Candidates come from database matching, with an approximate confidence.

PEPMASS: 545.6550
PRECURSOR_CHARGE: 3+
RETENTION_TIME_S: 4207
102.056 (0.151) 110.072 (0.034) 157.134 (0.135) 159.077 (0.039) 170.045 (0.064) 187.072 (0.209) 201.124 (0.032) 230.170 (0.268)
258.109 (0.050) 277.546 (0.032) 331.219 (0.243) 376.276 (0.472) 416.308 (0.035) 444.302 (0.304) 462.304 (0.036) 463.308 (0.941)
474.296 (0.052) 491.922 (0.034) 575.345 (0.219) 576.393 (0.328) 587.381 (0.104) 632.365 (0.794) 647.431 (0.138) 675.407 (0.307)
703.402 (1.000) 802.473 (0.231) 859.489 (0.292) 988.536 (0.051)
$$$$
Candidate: (tmt)-TIMGAVGEAISK(tmt)
Estimated probability: 0.99
Other contenders: none
PTMs: a TMT 6/10/11-plex tag on the N-terminus and a TMT 6/10/11-plex tag on K12
Error: -2.9 ppm
Neutral mass: 1633.943 Da
Peak assignments: 102.056: imm E | 159.077: int. GE-CO | 187.072: int. GE | 201.124: int. IS | 230.170: cleaved tag | 258.109: int. GEA | 331.219: b1 | 376.276: y1 | 416.308: a2 | 444.302: b2 | 463.308: y2 | 575.345: b3 | 576.393: y3 | 632.365: b4 | 647.431: y4 | 675.407: a5 | 703.402: b5 | 802.473: b6 | 859.489: b7 | 988.536: b8

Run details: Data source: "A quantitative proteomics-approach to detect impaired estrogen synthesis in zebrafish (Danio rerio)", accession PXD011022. This one is from Danio rerio. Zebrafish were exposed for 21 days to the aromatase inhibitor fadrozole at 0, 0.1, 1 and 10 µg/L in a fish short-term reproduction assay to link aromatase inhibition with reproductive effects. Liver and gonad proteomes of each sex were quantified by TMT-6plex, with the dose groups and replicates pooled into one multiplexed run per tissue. Sample details: material: testis; time: 21 days exposure. The protease here was trypsin. Data acquired on Q Exactive.